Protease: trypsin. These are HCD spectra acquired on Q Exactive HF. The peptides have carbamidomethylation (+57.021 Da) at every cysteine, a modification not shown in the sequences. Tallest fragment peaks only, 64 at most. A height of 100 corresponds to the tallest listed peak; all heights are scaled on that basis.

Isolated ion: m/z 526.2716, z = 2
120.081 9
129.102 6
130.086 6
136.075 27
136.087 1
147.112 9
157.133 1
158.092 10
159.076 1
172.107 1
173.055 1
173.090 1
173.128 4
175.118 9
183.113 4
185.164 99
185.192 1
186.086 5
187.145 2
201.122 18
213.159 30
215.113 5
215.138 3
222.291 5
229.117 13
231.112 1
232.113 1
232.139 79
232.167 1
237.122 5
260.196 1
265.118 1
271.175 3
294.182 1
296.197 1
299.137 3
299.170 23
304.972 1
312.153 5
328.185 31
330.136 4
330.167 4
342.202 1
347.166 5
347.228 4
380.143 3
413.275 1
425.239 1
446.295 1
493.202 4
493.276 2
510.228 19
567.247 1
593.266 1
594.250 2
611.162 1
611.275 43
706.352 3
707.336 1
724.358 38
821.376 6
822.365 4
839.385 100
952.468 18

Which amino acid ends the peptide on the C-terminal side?
Arginine (R)

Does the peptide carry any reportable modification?
No modification to report.

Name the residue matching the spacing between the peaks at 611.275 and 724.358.
With a residue mass of 113.084, leucine or isoleucine (L/I) matches the gap of 113.083.

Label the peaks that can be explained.
175.118,y1 +R
232.139,y2 +G
347.166,y3 +D
510.228,y4 +Y
611.275,y5 +T
724.358,y6 +L
839.385,y7 +D
952.468,y8 +L
213.159,b2 +VL
328.185,b3 +D
158.092,y1-NH3
215.113,y2-NH3
330.136,y3-NH3
493.202,y4-NH3
593.266,y5-H2O
594.250,y5-NH3
706.352,y6-H2O
707.336,y6-NH3
821.376,y7-H2O
822.365,y7-NH3
185.164,a2
173.055,int DG
187.145,int LT-CO
201.122,int LD-CO
215.138,int LT
229.117,int LD
237.122,int TY-CO
265.118,int TY
312.153,int DLT-H2O
330.167,int DLT
342.202,int LDL
380.143,int TYD
136.075,immonium Y

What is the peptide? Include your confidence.
VLDLTYDGR
Confidence: 99%
Other possibilities: -

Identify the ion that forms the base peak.
For m/z 839.385, the assignment is y7: the last 7 residues (DLTYDGR), charge 1+.